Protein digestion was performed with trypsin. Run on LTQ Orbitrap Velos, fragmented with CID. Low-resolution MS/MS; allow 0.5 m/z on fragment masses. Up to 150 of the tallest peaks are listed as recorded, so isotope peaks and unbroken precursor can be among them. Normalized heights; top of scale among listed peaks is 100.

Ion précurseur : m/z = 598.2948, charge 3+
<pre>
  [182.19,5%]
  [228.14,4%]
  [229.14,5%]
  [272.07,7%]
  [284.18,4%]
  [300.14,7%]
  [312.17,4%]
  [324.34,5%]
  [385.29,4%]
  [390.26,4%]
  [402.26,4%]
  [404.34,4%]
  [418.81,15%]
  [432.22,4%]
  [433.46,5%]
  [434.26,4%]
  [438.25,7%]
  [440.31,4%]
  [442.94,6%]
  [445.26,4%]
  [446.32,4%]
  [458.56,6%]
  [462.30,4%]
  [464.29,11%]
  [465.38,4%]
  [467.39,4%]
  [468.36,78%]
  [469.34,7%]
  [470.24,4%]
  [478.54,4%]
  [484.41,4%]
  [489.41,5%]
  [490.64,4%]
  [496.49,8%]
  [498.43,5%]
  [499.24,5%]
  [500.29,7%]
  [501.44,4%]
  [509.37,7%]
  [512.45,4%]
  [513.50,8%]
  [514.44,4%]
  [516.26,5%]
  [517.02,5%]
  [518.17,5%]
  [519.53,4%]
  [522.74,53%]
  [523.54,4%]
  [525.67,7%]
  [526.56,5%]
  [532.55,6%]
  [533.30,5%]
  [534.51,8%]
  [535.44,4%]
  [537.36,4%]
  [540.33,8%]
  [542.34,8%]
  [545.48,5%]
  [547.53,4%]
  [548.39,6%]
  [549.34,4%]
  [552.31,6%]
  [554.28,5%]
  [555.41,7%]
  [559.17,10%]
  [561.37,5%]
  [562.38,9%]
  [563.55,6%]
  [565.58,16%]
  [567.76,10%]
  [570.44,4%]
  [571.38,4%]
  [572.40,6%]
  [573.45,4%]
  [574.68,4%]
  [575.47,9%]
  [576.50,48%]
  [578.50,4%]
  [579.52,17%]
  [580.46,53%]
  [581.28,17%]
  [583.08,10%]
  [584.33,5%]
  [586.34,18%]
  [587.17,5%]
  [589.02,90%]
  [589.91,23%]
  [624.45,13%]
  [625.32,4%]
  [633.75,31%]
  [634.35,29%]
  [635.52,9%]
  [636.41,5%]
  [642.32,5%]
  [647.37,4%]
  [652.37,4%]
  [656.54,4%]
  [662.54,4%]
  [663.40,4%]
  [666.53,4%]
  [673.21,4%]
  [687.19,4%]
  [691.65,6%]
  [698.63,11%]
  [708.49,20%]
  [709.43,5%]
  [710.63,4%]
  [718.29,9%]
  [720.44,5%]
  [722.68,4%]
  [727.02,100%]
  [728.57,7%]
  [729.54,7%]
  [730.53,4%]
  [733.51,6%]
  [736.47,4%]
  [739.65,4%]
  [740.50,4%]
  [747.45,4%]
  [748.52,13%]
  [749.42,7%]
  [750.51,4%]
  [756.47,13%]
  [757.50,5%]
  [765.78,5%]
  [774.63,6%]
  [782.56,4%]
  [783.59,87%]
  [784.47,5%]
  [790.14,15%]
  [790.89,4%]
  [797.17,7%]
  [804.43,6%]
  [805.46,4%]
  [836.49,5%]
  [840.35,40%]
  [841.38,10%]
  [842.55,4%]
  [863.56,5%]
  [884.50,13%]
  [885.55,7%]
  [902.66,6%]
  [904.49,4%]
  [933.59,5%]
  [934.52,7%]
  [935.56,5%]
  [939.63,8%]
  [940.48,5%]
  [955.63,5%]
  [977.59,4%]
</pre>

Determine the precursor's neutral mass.
Taking the proton mass 1.00728 off the m/z and then multiplying by 3 gives 1791.863 Da.

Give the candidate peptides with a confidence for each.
{"QVLGEDTDVKDEAAFR": "98%"}

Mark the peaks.
464.29 is y(4), 708.49 is y(6), 836.49 is y(7), 418.81 is y(7)²⁺, 468.36 is y(8)²⁺, 576.50 is y(10)²⁺, 633.75 is y(11)²⁺, 698.63 is y(12)²⁺, 727.02 is y(13)²⁺, 783.59 is y(14)²⁺, 522.74 is y(14)³⁺, 228.14 is b(2), 642.32 is b(6), 840.35 is b(8)-H2O, 465.38 is y(4) isotope, 709.43 is y(6) isotope, 841.38 is b(8)-H2O isotope